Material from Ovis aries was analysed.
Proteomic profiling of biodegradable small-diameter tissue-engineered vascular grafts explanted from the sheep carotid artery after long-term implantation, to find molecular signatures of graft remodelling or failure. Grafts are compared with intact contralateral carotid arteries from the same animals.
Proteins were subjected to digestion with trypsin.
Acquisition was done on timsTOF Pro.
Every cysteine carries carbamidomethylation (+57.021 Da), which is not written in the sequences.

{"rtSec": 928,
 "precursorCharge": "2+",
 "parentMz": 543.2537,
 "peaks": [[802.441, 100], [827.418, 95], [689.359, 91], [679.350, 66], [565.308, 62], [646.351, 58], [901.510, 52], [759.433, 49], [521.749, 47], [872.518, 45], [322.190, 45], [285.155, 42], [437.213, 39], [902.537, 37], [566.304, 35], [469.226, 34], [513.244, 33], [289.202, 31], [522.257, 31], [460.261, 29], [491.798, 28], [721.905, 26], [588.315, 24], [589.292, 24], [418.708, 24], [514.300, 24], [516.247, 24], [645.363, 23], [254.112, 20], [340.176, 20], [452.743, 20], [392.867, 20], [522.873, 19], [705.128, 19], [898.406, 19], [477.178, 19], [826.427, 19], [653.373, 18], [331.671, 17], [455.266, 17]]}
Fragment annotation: y2 (322.190); y3 (437.213); y4 (565.308); y5 (679.350); y5^2 (340.176); y6 (826.427); y5-17^2 (331.671); y7-18^2 (469.226)
Rank 1: [Carbamyl]-SEFNKDFR (0.85)
Modified residues: carbamylation on the N-terminus
Calculated mass: 1084.4938 Da
Mass error: -0.9 ppm
Intensity explained: 21%
Bond coverage: 5 of 7
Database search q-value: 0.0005